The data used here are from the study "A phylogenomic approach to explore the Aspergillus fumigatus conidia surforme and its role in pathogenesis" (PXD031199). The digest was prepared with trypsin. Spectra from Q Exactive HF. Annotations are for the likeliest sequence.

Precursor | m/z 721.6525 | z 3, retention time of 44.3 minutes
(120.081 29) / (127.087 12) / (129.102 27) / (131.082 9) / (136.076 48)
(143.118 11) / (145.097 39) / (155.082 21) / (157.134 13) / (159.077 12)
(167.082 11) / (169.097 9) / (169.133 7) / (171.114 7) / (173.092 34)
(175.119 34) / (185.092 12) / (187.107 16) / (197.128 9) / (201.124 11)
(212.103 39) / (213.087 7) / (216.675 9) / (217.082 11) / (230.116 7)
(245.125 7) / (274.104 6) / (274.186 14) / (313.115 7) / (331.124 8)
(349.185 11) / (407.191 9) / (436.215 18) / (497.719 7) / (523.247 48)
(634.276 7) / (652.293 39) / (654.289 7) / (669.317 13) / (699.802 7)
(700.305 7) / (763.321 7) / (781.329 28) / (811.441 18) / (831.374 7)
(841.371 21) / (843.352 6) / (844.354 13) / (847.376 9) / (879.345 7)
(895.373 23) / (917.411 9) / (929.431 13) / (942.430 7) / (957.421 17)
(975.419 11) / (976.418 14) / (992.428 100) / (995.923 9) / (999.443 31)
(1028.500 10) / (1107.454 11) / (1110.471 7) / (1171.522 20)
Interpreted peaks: 175.119 (y1 +R), 349.185 (y3 +SS), 436.215 (y4 +S), 523.247 (y5 +S), 652.293 (y6 +E), 781.329 (y7 +E), 895.373 (y8 +N), 992.428 (y9 +P), 1107.454 (y10 +D), 995.923 (y19++), 173.092 (b2 +AT), 230.116 (b3 +G), 844.354 (b9), 957.421 (b10 +L), 1171.522 (b12 +VD), 245.125 (y2-NH3), 634.276 (y6-H2O), 763.321 (y7-H2O), 155.082 (b2-H2O), 212.103 (b3-H2O), 145.097 (a2), 929.431 (a10), 131.082 (TG-CO internal), 143.118 (GL-CO internal), 159.077 (TG internal), 171.114 (GL internal), 185.092 (DP-CO internal), 213.087 (DP internal), 217.082 (ES internal), 136.076 (immonium Y)
Peptide candidates:
  ATGTGDYVGLVDPNEESSSSR plus a sodium ion in place of a proton (+21.982 Da), site not determined (90%)
Precursor neutral mass: 2161.936 Da